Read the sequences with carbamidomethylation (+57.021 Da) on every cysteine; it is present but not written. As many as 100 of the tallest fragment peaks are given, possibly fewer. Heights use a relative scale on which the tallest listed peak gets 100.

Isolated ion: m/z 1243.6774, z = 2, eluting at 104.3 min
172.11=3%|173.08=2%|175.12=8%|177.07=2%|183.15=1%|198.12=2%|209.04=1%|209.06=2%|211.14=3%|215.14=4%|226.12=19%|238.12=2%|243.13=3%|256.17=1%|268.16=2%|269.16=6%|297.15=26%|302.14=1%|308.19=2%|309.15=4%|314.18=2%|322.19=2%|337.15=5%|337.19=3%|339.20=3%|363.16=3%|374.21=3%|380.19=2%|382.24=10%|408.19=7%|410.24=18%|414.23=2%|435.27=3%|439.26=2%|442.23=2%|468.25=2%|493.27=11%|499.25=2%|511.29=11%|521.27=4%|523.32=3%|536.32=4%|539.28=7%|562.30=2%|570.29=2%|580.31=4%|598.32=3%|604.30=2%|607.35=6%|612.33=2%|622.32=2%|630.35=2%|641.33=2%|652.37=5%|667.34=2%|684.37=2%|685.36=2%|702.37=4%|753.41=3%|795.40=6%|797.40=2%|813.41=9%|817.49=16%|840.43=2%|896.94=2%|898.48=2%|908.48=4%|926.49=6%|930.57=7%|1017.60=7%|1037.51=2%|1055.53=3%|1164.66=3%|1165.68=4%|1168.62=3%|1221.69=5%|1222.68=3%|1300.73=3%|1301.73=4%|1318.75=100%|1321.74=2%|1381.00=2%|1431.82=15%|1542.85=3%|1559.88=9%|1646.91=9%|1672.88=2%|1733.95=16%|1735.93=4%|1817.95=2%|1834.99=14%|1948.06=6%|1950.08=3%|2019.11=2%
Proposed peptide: LEPGAALTSSQLPGFSLPLATLFR 99%
Chemical formula: C115H184N28O33 | Theoretical neutral mass: 2485.3581 Da | Precursor error: -7.2 ppm | Share of listed intensity explained: 69% | Cleavages seen: 19 of 23 | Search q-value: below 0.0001
Matched peaks: y1 (175.12); y2 (322.19); y3 (435.27); y4 (536.32); y5 (607.35); y7 (817.49); y8 (930.57); y9 (1017.60); y10 (1164.66); y11 (1221.69); y12 (1318.75); y13 (1431.82); y14 (1559.88); y15 (1646.91); y16 (1733.95); y17 (1834.99); y18 (1948.06); y19 (2019.11); b2 (243.13); b5 (468.25); b6 (539.28); b7 (652.37); b8 (753.41); b11 (1055.53); b12 (1168.62); y12-18 (1300.73); y12-17 (1301.73); y14-17 (1542.85); y17-17 (1817.95); b6-18 (521.27); b11-18 (1037.51); a2 (215.14); a6 (511.29); int LP-28 (183.15); int LP (211.14); int PGA (226.12); int AAL (256.17); int LPG (268.16); int PGAA (297.15); int QLP (339.20); int PGAAL (410.24)

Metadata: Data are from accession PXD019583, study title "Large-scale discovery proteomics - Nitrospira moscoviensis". Organism of origin: Nitrospira moscoviensis. Experimental condition: run type: fraction series; strain: M-1; genome: NZ_CP011801.1; material: cells; medium: NOB mineral salts medium with nitrite; setting: membrane bioreactor, steady state; extract: soluble protein fraction, high pH reversed-phase fractionated; fraction: high pH fraction 8. Cleaved with trypsin. The measurements were made on Q Exactive.